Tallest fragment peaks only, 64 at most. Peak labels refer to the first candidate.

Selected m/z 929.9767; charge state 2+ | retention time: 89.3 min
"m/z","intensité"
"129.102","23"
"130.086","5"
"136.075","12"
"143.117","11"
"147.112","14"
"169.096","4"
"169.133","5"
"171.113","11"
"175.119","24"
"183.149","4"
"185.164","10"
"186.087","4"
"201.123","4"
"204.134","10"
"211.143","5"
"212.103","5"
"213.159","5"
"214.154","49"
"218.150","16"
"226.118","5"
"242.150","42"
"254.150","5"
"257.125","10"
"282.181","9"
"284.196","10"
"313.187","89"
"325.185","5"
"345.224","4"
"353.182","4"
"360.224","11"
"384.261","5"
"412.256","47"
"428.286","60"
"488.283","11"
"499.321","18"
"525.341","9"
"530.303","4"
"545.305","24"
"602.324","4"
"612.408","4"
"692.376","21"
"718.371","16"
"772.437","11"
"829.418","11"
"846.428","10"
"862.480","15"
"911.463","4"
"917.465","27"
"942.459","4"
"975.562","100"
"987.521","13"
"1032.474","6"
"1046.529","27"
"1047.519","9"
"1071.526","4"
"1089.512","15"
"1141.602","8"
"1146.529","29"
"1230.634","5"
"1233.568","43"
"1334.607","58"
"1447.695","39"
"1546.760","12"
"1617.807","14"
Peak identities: 143.117 is AV-CO internal, 171.113 is AV internal, 175.119 is y1, 185.164 is VL-CO internal, 186.087 is QG internal, 213.159 is VL internal, 214.154 is a2, 242.150 is b2, 257.125 is AQG internal, 284.196 is IAV internal, 313.187 is b3, 345.224 is y3, 384.261 is a4, 412.256 is b4, 525.341 is b5, 530.303 is y5, 718.371 is y7, 846.428 is y8, 917.465 is y9, 1032.474 is y10, 1089.512 is y11, 1141.602 is b12, 1146.529 is y12, 1233.568 is y13, 1334.607 is y14, 1447.695 is y15, 1546.760 is y16, 1617.807 is y17
Candidate peptides: {"(+57.02)-AIAVLTSGGDAQGMNAAVR": "70%"}
Precursor neutral mass: 1857.939 Da

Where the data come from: Species of origin: Mus musculus. The sample: genotype: wild type. The sample was digested using trypsin. Tandem mass spectra were obtained on Q Exactive Plus by means of HCD fragmentation.